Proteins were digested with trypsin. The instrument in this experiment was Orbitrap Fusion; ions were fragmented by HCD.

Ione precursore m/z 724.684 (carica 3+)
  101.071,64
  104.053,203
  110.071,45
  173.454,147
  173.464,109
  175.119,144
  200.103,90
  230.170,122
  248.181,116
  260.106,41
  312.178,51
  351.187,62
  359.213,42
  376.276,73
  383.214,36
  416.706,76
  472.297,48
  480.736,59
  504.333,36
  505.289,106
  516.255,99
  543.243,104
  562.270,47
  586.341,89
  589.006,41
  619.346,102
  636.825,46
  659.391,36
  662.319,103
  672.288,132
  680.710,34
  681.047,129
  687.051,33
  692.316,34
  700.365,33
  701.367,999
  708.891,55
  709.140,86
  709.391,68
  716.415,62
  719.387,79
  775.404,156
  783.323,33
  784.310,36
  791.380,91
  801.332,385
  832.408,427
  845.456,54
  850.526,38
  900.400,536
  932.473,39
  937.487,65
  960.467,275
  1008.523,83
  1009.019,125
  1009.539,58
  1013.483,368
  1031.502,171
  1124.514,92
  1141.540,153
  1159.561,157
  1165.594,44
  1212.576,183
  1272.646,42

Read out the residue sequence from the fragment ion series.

Taking the precursor at m/z 724.684 with its charge of 3+, we get a neutral mass of 2171.030 Da.

y series (read from the C-terminus; start 19.018, water plus a proton):
y1 175.119: +156.101 = R
y2 312.178: +137.059 = H
y3 383.214: +71.036 = A
y4 543.243: +160.029 = C(+57.02)
y5 672.288: +129.045 = E
y6 801.332: +129.044 = E
y7 900.400: +99.068 = V
y8 1013.483: +113.083 = L/I
y9 1141.540: +128.057 = Q
y10 1212.576: +71.036 = A
From the final y ion to the full peptide (MH+): 959.46 = an unread stretch

Here is the b series, read from the N-terminus and starting from a proton (1.007):
b1 359.213: +358.206 = E with the terminal +229.16
b2 472.297: +113.084 = L/I
b3 586.341: +114.044 = N
b4 701.367: +115.026 = D
b5 832.408: +131.041 = M
b6 960.467: +128.059 = Q
b7 1031.502: +71.035 = A
b8 1159.561: +128.059 = Q
b9 1272.646: +113.085 = L/I

Peptide matched to the spectrum: [+229.1629]-ELNDMQAQLVEEC[+57.0215]AHR, computed mass 2171.030 Da. The steps do not tell L from I, so the letters chosen there are not shown by the ladders.

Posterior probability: 99%
Peak labels: 101.071 (immonium Q) | 104.053 (immonium M) | 110.071 (immonium H) | 175.119 (y1) | 200.103 (internal-QA) | 230.170 (tag ion) | 260.106 (internal-MQ) | 312.178 (y2) | 359.213 (b1) | 383.214 (y3) | 472.297 (b2) | 543.243 (y4) | 562.270 (y9-18^2+) | 586.341 (b3) | 672.288 (y5) | 701.367 (b4) | 783.323 (y6-18) | 784.310 (y6-17) | 801.332 (y6) | 832.408 (b5) | 900.400 (y7) | 932.473 (a6) | 960.467 (b6) | 1013.483 (y8) | 1031.502 (b7) | 1124.514 (y9-17) | 1141.540 (y9) | 1159.561 (b8) | 1212.576 (y10) | 1272.646 (b9)